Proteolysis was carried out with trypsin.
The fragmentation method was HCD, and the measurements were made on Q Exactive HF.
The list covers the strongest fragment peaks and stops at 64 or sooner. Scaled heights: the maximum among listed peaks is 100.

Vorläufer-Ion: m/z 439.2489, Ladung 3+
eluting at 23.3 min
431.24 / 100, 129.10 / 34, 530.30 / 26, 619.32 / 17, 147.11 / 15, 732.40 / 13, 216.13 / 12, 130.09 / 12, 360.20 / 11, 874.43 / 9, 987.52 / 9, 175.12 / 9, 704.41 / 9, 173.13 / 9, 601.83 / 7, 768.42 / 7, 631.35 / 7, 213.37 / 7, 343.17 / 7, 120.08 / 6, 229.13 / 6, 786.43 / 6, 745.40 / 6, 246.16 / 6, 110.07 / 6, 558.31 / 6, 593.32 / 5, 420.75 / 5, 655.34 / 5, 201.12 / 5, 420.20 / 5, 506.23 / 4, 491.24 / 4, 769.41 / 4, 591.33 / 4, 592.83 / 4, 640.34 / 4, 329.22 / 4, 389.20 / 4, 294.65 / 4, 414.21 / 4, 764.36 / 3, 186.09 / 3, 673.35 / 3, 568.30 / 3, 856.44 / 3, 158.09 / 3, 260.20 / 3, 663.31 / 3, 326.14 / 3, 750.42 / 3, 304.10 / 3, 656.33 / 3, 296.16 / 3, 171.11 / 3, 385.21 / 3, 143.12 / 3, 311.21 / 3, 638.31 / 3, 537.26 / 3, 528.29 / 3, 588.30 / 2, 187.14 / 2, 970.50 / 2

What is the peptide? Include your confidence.
ISKLENTVANAR
Estimated probability: 0.99
Competing matches: none close

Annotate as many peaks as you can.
{"internal VA-CO": 143.12, "y1-NH3": 158.09, "internal VA": 171.11, "a2": 173.13, "y1": 175.12, "internal AN": 186.09, "b2": 201.12, "internal SK": 216.13, "y2-NH3": 229.13, "y2": 246.16, "b3-H2O": 311.21, "b3": 329.22, "y3-NH3": 343.17, "y3": 360.20, "b7-NH3^2": 385.21, "y4-NH3": 414.21, "y4": 431.24, "y5": 530.30, "y10^2": 558.31, "y11-H2O^2": 592.83, "y11-NH3^2": 593.32, "y11^2": 601.83, "y6": 631.35, "y7": 745.40, "b7-H2O": 768.42, "b7-NH3": 769.41, "b7": 786.43, "y8-H2O": 856.44, "y8": 874.43, "y9-NH3": 970.50, "y9": 987.52}

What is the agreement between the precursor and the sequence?
The mass error is -0.5 ppm, as the calculated m/z is 439.2491.

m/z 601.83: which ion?
m/z 601.83 = y11^2; the last 11 residues (SKLENTVANAR), charge 2+.

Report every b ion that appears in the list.
b2, b3 and b7.

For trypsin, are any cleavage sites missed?
1, namely after K3.